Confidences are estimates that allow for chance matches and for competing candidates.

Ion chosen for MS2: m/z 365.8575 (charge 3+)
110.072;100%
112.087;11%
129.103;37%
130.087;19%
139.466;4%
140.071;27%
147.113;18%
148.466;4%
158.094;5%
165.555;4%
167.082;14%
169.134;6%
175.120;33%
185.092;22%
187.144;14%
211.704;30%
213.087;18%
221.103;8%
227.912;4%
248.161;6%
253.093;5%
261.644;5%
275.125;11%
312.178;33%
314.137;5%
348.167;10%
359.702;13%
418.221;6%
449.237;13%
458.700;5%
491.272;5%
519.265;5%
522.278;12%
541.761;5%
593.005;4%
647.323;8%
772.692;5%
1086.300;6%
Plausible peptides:
1) RFGGTQHHR, firm
PTMs: none; Explained intensity: 40%; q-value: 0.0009; Protein match: Succinate dehydrogenase flavoprotein subunit (sdhA, P08065); Precursor neutral mass: 1094.551 Da
Peak identities:
110.072: immonium H
312.178: y(2)
175.120: y(1)
449.237: y(3)
112.087: immonium R-NH3
647.323: b(6)
418.221: b(4)
491.272: a(5)
158.094: y(1)-NH3
519.265: b(5)

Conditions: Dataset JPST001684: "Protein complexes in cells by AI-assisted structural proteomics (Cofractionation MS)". The biological source of the sample is Bacillus subtilis subsp. subtilis str. 168. Conditions of this sample: strain: 168. Protease used: trypsin. Recorded on Q Exactive.